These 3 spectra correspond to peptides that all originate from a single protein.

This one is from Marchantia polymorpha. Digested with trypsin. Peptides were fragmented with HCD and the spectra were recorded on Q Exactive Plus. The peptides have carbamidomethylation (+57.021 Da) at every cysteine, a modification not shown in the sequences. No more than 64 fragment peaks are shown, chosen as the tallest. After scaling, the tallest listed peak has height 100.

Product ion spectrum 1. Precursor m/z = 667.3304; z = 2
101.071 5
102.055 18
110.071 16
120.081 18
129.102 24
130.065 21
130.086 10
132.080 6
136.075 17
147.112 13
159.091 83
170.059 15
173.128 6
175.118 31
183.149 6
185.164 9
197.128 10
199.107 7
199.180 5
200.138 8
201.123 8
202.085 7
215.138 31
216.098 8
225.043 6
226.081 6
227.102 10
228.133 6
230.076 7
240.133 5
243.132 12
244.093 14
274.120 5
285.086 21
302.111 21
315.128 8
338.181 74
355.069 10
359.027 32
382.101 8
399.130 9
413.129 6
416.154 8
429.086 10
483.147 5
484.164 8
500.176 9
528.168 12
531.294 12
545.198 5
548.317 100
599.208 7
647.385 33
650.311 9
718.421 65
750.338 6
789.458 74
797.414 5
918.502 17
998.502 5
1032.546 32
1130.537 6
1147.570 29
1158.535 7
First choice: WDNEAAVPLYR
Estimated confidence: 0.99
Ions assigned: 102.055 (Imm-E), 136.075 (Imm-Y), 159.091 (Imm-W), 175.118 (y1), 197.128 (internal VP), 216.098 (internal NE-CO), 226.081 (internal NE-H2O), 230.076 (internal DN), 244.093 (internal NE), 274.120 (a2), 302.111 (b2), 315.128 (internal NEA), 338.181 (y2), 399.130 (b3-NH3), 416.154 (b3), 528.168 (b4-NH3), 531.294 (y4-NH3), 545.198 (b4), 548.317 (y4), 599.208 (b5-NH3), 647.385 (y5), 718.421 (y6), 789.458 (y7), 918.502 (y8), 1032.546 (y9), 1130.537 (y10-NH3), 1147.570 (y10)

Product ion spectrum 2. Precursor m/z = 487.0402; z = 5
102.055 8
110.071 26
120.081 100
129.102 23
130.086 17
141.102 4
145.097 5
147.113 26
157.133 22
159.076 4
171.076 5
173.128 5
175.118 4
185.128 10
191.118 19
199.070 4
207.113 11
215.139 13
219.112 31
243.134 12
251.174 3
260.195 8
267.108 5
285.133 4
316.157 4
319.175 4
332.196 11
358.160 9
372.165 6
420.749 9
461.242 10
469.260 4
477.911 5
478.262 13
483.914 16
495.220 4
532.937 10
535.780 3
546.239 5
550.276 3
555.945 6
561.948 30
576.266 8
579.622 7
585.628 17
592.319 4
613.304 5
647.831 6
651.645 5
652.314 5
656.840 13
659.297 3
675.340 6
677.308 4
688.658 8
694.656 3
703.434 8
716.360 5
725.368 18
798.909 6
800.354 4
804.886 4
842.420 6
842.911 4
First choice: FALEDTASFHELDDHSKEVLK
Estimated confidence: 0.99
Ions assigned: 102.055 (Imm-E), 110.071 (Imm-H), 120.081 (Imm-F), 129.102 (y1-H2O), 130.086 (y1-NH3), 147.113 (y1), 157.133 (internal AL-CO), 159.076 (internal AS), 185.128 (internal AL), 191.118 (a2), 215.139 (internal LE-CO), 219.112 (b2), 243.134 (internal LE), 260.195 (y2), 267.108 (internal HE), 285.133 (internal FH), 319.175 (y8^3+), 332.196 (b3), 358.160 (internal LED), 372.165 (internal SFH), 420.749 (y7^2+), 461.242 (b4), 469.260 (y8-H2O^2+), 478.262 (y8^2+), 483.914 (y12^3+), 495.220 (internal HELD), 532.937 (y13^3+), 535.780 (y9^2+), 561.948 (y14^3+), 576.266 (b5), 585.628 (y15^3+), 592.319 (y10^2+), 647.831 (y11-H2O^2+), 656.840 (y11^2+), 659.297 (b6-H2O), 677.308 (b6), 703.434 (y6), 716.360 (y12-H2O^2+), 725.368 (y12^2+), 798.909 (y13^2+), 842.420 (y14^2+)

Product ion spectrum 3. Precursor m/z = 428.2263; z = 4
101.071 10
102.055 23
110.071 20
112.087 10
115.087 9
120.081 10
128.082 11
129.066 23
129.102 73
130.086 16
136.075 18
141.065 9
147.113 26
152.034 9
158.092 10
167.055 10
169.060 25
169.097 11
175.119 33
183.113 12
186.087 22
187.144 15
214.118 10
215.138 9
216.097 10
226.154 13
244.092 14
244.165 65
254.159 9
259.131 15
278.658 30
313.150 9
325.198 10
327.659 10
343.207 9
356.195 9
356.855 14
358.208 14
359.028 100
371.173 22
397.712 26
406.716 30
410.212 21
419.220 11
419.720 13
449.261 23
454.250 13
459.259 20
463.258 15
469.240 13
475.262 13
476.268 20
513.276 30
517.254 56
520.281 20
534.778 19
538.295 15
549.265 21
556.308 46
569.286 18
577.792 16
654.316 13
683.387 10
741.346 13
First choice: RPAKEETINDPTNPK
Estimated confidence: 0.99
Ions assigned: 102.055 (Imm-E), 112.087 (Imm-R-NH3), 129.102 (y1-H2O), 130.086 (y1-NH3), 147.113 (y1), 226.154 (y2-H2O), 244.165 (y2), 254.159 (b2), 278.658 (y5^2+), 313.150 (internal PTN), 325.198 (b3), 327.659 (y6-NH3^2+), 356.195 (b6^2+), 358.208 (y3), 397.712 (b7-H2O^2+), 406.716 (b7^2+), 454.250 (b8-H2O^2+), 459.259 (y4), 463.258 (b8^2+), 520.281 (b9^2+), 538.295 (y5-H2O), 556.308 (y5), 577.792 (b10^2+)

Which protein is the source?
4-alpha-glucanotransferase (AXG93_1175s1080, A0A176VMC8).

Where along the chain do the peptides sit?
WDNEAAVPLYR (198-208), FALEDTASFHELDDHSKEVLK (709-729), RPAKEETINDPTNPK (888-902).

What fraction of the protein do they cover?
Coverage: 47 of 1003 residues, 5%.